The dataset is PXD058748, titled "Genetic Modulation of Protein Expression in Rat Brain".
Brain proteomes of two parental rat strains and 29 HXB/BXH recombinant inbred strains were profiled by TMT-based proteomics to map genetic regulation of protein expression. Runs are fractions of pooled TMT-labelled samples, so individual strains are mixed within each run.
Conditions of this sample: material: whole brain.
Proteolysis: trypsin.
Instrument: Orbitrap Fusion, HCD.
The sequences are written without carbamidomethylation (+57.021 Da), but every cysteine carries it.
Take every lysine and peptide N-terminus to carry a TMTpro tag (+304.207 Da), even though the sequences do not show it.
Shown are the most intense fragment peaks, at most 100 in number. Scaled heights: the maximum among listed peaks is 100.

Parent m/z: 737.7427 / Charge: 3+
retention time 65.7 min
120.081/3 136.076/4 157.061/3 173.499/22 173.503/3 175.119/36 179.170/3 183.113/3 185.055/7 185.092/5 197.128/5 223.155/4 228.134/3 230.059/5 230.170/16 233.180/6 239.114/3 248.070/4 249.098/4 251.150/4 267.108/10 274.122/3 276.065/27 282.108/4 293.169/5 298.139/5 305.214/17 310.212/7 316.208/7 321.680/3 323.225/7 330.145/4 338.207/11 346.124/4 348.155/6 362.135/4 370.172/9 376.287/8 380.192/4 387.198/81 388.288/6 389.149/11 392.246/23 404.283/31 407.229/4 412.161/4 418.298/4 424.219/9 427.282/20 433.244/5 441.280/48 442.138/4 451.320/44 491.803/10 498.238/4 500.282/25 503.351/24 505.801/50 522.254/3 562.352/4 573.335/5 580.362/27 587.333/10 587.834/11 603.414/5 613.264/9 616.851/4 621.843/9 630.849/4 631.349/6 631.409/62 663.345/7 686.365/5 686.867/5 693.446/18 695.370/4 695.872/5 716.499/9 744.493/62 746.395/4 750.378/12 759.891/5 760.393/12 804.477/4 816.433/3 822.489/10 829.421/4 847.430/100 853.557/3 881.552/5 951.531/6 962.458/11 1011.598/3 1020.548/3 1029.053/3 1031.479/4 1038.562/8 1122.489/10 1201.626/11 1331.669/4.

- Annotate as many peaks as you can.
  451.32,y(1)
580.36,y(2)
693.45,y(3)
822.49,y(4)
951.53,y(5)
1038.56,y(6)
1201.63,y(7)
404.28,b(1)
503.35,b(2)
631.41,b(3)
744.49,b(4)
881.55,b(5)
441.28,b(5)++
505.80,b(6)++
587.33,b(7)++
630.85,b(8)++
695.37,b(9)++
759.89,b(10)++
816.43,b(11)++
562.35,y(2)-H2O
804.48,y(4)-H2O
1020.55,y(6)-H2O
621.84,b(8)-H2O++
686.37,b(9)-H2O++
376.29,a(1)
603.41,a(3)
716.50,a(4)
853.56,a(5)
223.16,int LH-CO
228.13,int VQ
239.11,int HE-CO
249.10,int HE-H2O
251.15,int LH
267.11,int HE
346.12,int SEE
380.19,int LHE
136.08,immonium Y
305.21,whole tag
587.83,b(7)++ M+1
631.35,b(8)++ M+1
686.87,b(9)-H2O++ M+1
695.87,b(9)++ M+1

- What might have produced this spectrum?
  * VVQLHEYSEELEK, 99%